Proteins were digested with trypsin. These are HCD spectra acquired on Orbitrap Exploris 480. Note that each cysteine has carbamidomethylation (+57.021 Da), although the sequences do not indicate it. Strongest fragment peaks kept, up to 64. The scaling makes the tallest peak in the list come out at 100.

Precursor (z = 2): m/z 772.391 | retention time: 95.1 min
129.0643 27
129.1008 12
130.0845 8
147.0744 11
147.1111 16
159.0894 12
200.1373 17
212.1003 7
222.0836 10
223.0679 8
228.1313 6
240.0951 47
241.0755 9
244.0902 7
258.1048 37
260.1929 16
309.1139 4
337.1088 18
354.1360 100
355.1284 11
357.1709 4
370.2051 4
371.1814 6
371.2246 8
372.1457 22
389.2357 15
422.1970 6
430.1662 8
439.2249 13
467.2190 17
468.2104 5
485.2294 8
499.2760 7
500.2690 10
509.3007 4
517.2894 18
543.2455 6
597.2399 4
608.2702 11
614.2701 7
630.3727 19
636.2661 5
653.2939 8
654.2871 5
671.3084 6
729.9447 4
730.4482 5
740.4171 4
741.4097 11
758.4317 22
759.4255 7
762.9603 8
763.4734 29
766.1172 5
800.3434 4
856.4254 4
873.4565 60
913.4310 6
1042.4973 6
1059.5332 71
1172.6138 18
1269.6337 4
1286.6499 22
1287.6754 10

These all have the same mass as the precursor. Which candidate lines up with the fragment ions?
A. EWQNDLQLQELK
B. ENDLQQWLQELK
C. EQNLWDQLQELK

Best fit: C

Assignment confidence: high, 99%
Assignments: 129.1008 (y1-H2O), 130.0845 (y1-NH3), 147.1111 (y1), 159.0894 (Imm-W), 200.1373 (int(NL-CO)), 228.1313 (int(NL)), 240.0951 (b2-H2O), 241.0755 (b2-NH3), 244.0902 (int(DQ)), 258.1048 (b2), 260.1929 (y2), 354.1360 (b3-H2O), 357.1709 (int(DQL)), 370.2051 (int(QLQ)), 371.2246 (y3-H2O), 372.1457 (b3), 389.2357 (y3), 430.1662 (int(WDQ)), 467.2190 (b4-H2O), 485.2294 (b4), 499.2760 (y4-H2O), 500.2690 (y4-NH3), 517.2894 (y4), 543.2455 (int(LWDQ)), 630.3727 (y5), 653.2939 (b5-H2O), 654.2871 (b5-NH3), 671.3084 (b5), 740.4171 (y6-H2O), 741.4097 (y6-NH3), 758.4317 (y6), 856.4254 (y7-NH3), 873.4565 (y7), 1042.4973 (y8-NH3), 1059.5332 (y8), 1172.6138 (y9), 1269.6337 (y10-NH3), 1286.6499 (y10)